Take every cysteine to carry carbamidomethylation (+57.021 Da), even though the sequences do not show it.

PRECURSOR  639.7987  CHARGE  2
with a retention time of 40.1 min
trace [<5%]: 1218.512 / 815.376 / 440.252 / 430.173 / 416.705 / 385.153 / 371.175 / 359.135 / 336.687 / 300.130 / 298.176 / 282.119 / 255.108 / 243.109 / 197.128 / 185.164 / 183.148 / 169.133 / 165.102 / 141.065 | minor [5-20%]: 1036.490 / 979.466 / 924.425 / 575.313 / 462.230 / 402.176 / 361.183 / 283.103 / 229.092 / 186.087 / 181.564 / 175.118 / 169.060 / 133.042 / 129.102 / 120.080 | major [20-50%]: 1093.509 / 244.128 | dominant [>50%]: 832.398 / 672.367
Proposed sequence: ANGGFCPITGER (99%)
Elemental formula: C53H83N17O18S | Theoretical neutral mass: 1277.5823 Da | Matched intensity: 76% | Bonds covered: 9 of 11 | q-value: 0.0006 | From protein: Glutaminase kidney isoform, mitochondrial (GLS, O94925) | Position in protein: 435-446 | Termini: one end was not made by the enzyme | Residues the ladder does not order: A1-N2, G10-E11
Fragment assignments:
672.367 y6
832.398 y7
1093.509 y10
979.466 y8
1036.490 y9
462.230 y4
283.103 b4-NH3
120.080 F immonium
186.087 b2
361.183 y3
175.118 y1
169.060 b2-NH3
133.042 C(cam) immonium
575.313 y5
229.092 internal-NGG
430.173 b5-NH3
282.119 b4-H2O
300.130 b4
416.705 y7²⁺
243.109 b3
336.687 y6²⁺
371.175 internal-CPI
815.376 y7-NH3

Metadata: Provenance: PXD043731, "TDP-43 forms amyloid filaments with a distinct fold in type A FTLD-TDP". Species: Homo sapiens. Cleavage enzyme: chymotrypsin. Instrument: Orbitrap Eclipse (fragmentation by HCD).